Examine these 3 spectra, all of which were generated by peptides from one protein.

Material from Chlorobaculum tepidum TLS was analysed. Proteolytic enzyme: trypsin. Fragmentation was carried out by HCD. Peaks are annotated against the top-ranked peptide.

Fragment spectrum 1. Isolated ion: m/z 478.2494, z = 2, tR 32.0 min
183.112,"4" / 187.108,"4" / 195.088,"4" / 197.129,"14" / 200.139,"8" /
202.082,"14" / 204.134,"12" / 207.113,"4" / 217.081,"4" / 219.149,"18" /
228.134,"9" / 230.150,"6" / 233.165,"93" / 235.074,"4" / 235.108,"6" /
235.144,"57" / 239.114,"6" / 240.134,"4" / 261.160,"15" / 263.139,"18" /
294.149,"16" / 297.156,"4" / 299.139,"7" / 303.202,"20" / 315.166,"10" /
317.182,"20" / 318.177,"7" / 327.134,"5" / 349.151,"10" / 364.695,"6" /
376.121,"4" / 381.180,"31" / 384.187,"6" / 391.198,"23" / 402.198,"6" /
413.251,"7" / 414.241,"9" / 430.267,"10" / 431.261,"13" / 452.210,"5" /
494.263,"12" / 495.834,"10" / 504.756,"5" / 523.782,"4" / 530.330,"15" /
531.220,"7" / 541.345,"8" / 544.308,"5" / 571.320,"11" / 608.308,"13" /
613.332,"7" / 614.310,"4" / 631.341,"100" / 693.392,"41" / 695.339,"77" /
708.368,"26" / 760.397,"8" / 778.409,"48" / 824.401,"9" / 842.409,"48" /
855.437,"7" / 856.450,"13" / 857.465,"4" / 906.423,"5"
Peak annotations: y2 +M[Oxidation]K at 294.149 | y3 +S at 381.180 | y4 +L at 494.263 | y5 +N at 608.308 | y6 +S at 695.339 | y7 +F at 842.409 | b2 +IF at 261.160 | y2-64 at 230.150 | y3-64 at 317.182 | y4-64 at 430.267 | y5-64 at 544.308 | y6-64 at 631.341 | y7-64 at 778.409 | y7-18 at 824.401 | a2 at 233.165 | int SNL-18 at 297.156 | int SNL at 315.166 | int FSN at 349.151 | int SNLS at 402.198
Ranking:
1. IFSNLSM[Oxidation]K [confident, 99%]
Probable co-eluting peptide: VYYVQVGK/2 at m/z 478.27, with y2 at 204.134 | b2 at 263.139 | y3 at 303.202 | y4 at 431.261 | y5 at 530.330 | y6 at 693.392

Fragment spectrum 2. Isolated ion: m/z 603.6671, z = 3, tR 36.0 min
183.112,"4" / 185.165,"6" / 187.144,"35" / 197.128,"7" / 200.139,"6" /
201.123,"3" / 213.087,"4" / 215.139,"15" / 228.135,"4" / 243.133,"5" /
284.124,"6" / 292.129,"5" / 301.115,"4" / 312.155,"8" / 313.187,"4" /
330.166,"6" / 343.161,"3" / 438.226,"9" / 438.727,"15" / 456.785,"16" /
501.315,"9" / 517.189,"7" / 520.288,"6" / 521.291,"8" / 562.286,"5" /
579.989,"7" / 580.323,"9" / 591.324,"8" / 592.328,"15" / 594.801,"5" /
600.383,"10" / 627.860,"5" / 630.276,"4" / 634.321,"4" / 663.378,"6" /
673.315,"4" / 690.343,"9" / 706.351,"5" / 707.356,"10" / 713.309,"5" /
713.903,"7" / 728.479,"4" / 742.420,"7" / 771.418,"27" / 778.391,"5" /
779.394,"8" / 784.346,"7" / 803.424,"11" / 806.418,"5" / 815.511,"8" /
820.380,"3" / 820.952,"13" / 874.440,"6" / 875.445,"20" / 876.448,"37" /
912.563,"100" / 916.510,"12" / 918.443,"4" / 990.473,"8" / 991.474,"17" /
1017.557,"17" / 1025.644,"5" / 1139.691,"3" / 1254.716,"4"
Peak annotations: y4 at 501.315 | y5 +V at 600.383 | y6 +K at 728.479 | y7 +S at 815.511 | y8 +P at 912.563 | y8^2 at 456.785 | y9 +I at 1025.644 | y10 +N at 1139.691 | y11 +D at 1254.716 | y11^2 at 627.860 | y12^2 +A at 663.378 | y13^2 +T at 713.903 | y14^2 +D at 771.418 | y15^2 +V at 820.952 | y16^3 +P at 579.989 | b8 at 784.346 | int ADN at 301.115 | int PVD at 312.155 | int PSK at 313.187 | int DNI at 343.161 | y16^3 13C at 580.323
Ranking:
1. APVDTADNIPSKVNLVR [confident, 99%]
Probable co-eluting peptide: TLDPADAPTFR/2 at m/z 602.30, with b2 at 215.139 | b3 at 330.166 | y4 at 520.288 | y5 at 591.324 | y6 at 706.351 | y8 at 874.440

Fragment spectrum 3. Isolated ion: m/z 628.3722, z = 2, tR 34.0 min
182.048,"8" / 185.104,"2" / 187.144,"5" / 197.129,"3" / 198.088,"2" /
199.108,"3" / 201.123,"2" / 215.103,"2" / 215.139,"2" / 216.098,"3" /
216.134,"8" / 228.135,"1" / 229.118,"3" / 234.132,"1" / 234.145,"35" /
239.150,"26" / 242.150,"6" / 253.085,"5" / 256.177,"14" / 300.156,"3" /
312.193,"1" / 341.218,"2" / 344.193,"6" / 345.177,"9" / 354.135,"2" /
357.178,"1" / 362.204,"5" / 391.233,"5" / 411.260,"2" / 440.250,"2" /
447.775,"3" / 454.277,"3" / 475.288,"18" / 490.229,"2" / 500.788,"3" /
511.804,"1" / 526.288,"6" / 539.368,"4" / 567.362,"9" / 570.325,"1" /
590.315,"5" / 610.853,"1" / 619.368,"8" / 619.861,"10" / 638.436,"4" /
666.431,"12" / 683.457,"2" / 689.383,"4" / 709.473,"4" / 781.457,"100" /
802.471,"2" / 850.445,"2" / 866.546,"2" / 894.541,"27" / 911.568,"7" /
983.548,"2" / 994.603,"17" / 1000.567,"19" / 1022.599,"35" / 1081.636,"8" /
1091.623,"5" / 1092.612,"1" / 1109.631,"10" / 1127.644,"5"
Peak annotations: y2 +SK at 234.145 | y3 +Q at 362.204 | y4 +L at 475.288 | y5 +D at 590.315 | y6 +V at 689.383 | y7 +I at 802.471 | y9 +PT at 1000.567 | y9^2 at 500.788 | b2 +VR at 256.177 | b4 +PT at 454.277 | b5 +I at 567.362 | b6 +V at 666.431 | b7 +D at 781.457 | b7^2 at 391.233 | b8 +L at 894.541 | b8^2 at 447.775 | b9 +Q at 1022.599 | b9^2 at 511.804 | b10 +S at 1109.631 | y2-18 at 216.134 | y3-18 at 344.193 | y3-17 at 345.177 | y9-17 at 983.548 | y10-17^2 at 570.325 | b2-17 at 239.150 | b10-18 at 1091.623 | b10-17 at 1092.612 | a5 at 539.368 | a6 at 638.436 | a8 at 866.546 | a9 at 994.603 | a10 at 1081.636 | prec-18^2 at 619.368 | prec-17^2 at 619.861 | int TI-28 at 187.144 | int TI-18 at 197.129 | int QS-18 at 198.088 | int PT at 199.108 | int DL-28 at 201.123 | int VD at 215.103 | int TI at 215.139 | int QS at 216.098 | int DL at 229.118 | int LQ at 242.150 | int PTI at 312.193 | int DLQ at 357.178 | int PTIV at 411.260 | int PTIVD at 526.288
Ranking:
1. VRPTIVDLQSK [confident, 99%]

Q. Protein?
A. Glutamyl-tRNA reductase (hemA, Q93ST4).

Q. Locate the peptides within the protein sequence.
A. IFSNLSMK (176-183), VRPTIVDLQSK (342-352), APVDTADNIPSKVNLVR (397-413).

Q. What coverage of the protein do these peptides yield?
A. 36 of 426 residues (8%).